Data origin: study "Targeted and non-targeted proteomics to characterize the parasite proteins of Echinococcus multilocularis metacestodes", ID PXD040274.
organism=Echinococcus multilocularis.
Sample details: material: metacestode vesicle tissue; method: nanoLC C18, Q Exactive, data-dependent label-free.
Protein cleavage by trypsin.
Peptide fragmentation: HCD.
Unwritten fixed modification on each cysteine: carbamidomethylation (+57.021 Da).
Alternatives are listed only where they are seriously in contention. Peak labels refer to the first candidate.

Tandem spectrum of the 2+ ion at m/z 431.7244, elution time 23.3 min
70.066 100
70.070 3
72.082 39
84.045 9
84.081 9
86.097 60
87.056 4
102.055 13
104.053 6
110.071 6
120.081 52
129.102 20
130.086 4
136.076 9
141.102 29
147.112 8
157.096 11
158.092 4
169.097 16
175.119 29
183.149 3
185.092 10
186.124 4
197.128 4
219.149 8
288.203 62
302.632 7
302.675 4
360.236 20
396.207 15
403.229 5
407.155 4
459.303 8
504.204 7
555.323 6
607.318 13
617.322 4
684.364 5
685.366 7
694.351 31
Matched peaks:
immonium P	70.066
immonium L/I	86.097
immonium F	120.081
a2	141.102
internal PS-CO	157.096
y1-NH3	158.092
b2	169.097
y1	175.119
internal PS	185.092
y2	288.203
y7++	396.207
y3	403.229
internal SGFD	407.155
y5	607.318
y6	694.351
Top candidate: APSGFDLR - confident, 99%
PTMs: none
Molecular formula: C38H59N11O12
Explained intensity: 67%
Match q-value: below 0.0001
Protein match: Alpha-1,4 glucan phosphorylase (EmuJ_000501600, A0A068Y3L6)
Measured neutral mass: 861.434 Da
Order not shown by the fragments: G4-F5
Further peaks fit a co-eluting peptide: IRDLGEFVGKR/3 at m/z 430.58, with y3 360.236, y4 459.303, b5 555.323, b6 684.364